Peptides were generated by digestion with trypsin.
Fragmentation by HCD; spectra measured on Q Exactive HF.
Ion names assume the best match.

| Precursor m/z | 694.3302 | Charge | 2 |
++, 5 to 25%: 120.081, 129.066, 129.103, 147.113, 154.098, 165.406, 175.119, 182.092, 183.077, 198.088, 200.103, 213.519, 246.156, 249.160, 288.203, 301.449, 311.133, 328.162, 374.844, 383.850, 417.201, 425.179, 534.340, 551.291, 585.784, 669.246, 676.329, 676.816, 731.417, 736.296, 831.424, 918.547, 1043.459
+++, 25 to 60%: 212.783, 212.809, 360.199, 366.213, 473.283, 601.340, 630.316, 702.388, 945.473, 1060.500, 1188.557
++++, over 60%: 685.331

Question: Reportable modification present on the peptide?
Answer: No modifications to list.

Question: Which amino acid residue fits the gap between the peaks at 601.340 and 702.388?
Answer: The separation is 101.048, consistent with threonine (T) at residue mass 101.048.

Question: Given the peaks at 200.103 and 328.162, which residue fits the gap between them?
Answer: The spacing of 128.059 matches glutamine (Q), whose residue mass is 128.059.

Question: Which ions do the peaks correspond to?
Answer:
m/z 175.119: y1+ +R
m/z 246.156: y2+ +A
m/z 360.199: y3+ +N
m/z 473.283: y4+ +L
m/z 601.340: y5+ +Q
m/z 702.388: y6+ +T
m/z 831.424: y7+ +E
m/z 945.473: y8+ +N
m/z 1060.500: y9+ +D
m/z 1188.557: y10+ +Q
m/z 200.103: b2+ +QA
m/z 328.162: b3+ +Q
m/z 182.092: b2-H2O+
m/z 183.077: b2-NH3+
m/z 311.133: b3-NH3+
m/z 425.179: b4-H2O+
m/z 669.246: b6-NH3+
m/z 685.331: p-H2O++

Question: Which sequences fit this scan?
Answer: QAQDNETQLNAR
Estimated probability: 99%

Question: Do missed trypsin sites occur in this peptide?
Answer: No missed sites.

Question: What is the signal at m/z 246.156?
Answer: The signal at m/z 246.156 is annotated y2+: the last 2 residues (AR), charge 1+.

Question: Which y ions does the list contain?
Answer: y1, y2, y3, y4, y5, y6, y7, y8, y9 and y10.